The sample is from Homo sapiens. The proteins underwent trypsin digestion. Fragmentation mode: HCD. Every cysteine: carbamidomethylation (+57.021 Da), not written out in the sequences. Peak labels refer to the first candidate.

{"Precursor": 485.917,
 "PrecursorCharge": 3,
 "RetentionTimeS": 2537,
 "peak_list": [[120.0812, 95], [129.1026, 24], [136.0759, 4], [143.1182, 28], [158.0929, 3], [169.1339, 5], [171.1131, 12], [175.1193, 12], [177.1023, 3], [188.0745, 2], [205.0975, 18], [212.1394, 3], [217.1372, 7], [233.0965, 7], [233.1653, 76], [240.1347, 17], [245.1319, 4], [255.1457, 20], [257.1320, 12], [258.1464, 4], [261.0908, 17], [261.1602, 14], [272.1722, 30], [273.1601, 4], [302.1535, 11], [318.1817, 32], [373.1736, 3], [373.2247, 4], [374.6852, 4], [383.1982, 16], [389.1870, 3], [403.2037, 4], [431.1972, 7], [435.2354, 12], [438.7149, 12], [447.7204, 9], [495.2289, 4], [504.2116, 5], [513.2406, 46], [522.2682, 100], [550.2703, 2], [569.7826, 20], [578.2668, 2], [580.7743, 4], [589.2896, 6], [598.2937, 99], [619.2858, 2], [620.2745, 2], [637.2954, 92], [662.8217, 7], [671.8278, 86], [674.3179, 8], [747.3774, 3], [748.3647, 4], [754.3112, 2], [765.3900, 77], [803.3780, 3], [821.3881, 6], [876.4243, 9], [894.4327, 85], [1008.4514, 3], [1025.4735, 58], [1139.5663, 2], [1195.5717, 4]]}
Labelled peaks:
ion	m/z
y1+ +R	175.12
y2+ +P	272.17
y3+ +Y	435.24
y4+ +S	522.27
y5+ +D	637.30
y6+ +K	765.39
y6++	383.20
y7+ +E	894.43
y7++	447.72
y8+ +M	1025.47
y8++	513.24
y9++ +L	569.78
y10+ +G	1195.57
y10++	598.29
y11++ +F	671.83
b2+ +IF	261.16
b3+ +G	318.18
y1-NH3+	158.09
y2-NH3+	255.15
y5-H2O+	619.29
y5-NH3+	620.27
y6-H2O+	747.38
y6-NH3+	748.36
y6-NH3++	374.69
y7-H2O+	876.42
y7-H2O++	438.71
y8-NH3+	1008.45
y10-H2O++	589.29
y11-H2O++	662.82
a2+	233.17
int(GL-CO)	143.12
int(GL)	171.11
int(FG-CO)	177.10
int(FG)	205.10
int(LM-CO)	217.14
int(ME-CO)	233.10
int(EK-H2O)	240.13
int(LM)	245.13
int(EK)	258.15
int(ME)	261.09
int(GLM)	302.15
int(EKD)	373.17
int(MEK)	389.19
int(GLME)	431.20
int(MEKD)	504.21
imm F	120.08
imm Y	136.08
Best hit: IFGLMEKDSYPR
Match confidence: high
Formula: C66H102N16O19S
Bonds covered: 11 of 11
Protein: Regulator of G-protein signaling 3 (RGS3, P49796)
Species: Homo sapiens
Neutral mass: 1454.729 Da
Residues the ladder does not order: none